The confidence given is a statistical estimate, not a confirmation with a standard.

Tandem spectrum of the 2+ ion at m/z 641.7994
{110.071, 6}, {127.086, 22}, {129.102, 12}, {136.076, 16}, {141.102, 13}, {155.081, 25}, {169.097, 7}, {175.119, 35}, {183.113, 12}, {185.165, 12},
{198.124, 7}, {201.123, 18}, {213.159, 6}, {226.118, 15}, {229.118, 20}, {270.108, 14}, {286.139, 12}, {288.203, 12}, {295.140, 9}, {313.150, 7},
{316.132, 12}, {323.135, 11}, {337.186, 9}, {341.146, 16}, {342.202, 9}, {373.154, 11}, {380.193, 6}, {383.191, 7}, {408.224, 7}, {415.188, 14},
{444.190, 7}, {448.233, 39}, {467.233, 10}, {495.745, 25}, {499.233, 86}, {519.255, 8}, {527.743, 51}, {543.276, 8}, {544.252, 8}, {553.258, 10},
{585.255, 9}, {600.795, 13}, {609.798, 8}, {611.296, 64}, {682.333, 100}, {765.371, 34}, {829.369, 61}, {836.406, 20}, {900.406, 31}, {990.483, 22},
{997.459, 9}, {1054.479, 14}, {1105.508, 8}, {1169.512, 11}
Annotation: internal GP-CO 127.086; imm Y 136.076; internal PA-CO 141.102; internal GP 155.081; internal PA 169.097; y1 175.119; a2 201.123; internal GPA 226.118; b2 229.118; internal DGP 270.108; b3 286.139; y2 288.203; internal PAM(ox) 316.132; internal DGPA 341.146; internal GPAM(ox) 373.154; b4 383.191; y6^2 415.188; y3 448.233; y8-CH4SO^2 467.233; y9-CH4SO^2 495.745; y8^2 499.233; y9^2 527.743; y10-CH4SO^2 553.258; y10^2 585.255; prec-CH4SO^2 609.798; y4 611.296; y5 682.333; y6-CH4SO 765.371; y6 829.369; y7-CH4SO 836.406; y7 900.406; y9-CH4SO 990.483; y8 997.459; y9 1054.479; y10-CH4SO 1105.508; y10 1169.512
Assignment: LDGPAM(ox)AYC(cam)IR
Match confidence: near certain, 99%
PTMs: oxidation on M6 and carbamidomethylation on C9
Chemical formula: C54H87N15O17S2
Precursor error: -0.3 ppm
Matched intensity: 85%
Stretches of unproven order: none

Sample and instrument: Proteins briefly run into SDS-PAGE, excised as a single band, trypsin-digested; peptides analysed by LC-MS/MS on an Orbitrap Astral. The sample: material: biological traces on historical clothing; extract: SDS-PAGE single band, trypsin digest. Digested with trypsin. The instrument was Orbitrap Astral.